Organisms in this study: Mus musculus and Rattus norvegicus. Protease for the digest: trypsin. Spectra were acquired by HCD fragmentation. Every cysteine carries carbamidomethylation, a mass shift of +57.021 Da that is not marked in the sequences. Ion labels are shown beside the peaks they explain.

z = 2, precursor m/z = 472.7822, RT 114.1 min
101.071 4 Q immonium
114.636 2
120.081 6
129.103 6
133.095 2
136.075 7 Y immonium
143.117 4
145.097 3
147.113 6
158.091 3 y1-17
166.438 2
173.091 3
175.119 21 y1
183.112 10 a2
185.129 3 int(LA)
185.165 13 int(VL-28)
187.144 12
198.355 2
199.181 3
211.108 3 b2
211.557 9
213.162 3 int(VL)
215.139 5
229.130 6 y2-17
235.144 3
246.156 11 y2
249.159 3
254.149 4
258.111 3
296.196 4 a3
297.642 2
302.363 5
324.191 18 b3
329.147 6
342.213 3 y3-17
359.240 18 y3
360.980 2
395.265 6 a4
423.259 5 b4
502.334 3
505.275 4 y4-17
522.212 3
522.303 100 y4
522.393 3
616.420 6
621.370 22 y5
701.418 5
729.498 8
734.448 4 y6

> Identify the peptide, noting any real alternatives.
(-17.03)-QVLVYLAR - firm

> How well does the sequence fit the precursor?
Expected m/z 472.7818; deviation +0.8 ppm.

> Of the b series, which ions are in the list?
b2, b3 and b4.

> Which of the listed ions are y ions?
y1, y2, y3, y4, y5 and y6.